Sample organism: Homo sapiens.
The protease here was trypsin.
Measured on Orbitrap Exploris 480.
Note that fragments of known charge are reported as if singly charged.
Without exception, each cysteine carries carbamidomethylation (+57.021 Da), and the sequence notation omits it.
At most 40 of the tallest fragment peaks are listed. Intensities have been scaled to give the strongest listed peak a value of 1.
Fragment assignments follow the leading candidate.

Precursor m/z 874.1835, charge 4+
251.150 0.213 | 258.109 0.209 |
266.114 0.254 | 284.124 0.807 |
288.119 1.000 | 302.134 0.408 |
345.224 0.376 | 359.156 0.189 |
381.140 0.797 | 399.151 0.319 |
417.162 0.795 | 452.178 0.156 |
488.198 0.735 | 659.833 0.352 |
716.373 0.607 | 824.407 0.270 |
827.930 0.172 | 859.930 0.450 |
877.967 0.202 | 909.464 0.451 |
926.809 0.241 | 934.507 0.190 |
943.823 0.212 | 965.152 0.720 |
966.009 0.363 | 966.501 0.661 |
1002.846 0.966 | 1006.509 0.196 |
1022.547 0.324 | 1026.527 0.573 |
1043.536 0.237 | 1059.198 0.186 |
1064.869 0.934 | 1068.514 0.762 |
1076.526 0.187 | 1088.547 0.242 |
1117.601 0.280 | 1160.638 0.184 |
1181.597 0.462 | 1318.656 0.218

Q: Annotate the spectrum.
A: 345.224 = y3, 1068.514 = y9, 1181.597 = y10, 1318.656 = y11, 659.833 = y11++, 716.373 = y12++, 824.407 = y14++, 859.930 = y15++, 909.464 = y16++, 966.009 = y17++, 1022.547 = y18++, 926.809 = y24+++, 965.152 = y25+++, 1002.846 = y26+++, 1026.527 = y27+++, 1064.869 = y28+++, 302.134 = b3, 417.162 = b4, 488.198 = b5, 1117.601 = y10-CH4SO, 827.930 = y15-CH4SO++, 284.124 = b3-H2O, 399.151 = b4-H2O, 251.150 = int IH, 258.109 = int ADA, 288.119 = int TAD, 359.156 = int TADA

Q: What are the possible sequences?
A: (ac)-STADALDDENTFKILVATDIHLGFM(ox)EKDAVR - 99%

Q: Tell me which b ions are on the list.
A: b3, b4 and b5.

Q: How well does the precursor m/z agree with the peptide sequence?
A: m/z calculated: 874.1843. Resulting error: -1.0 ppm.

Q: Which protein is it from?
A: Double-strand break repair protein MRE11 (MRE11, P49959), residues 2 to 32.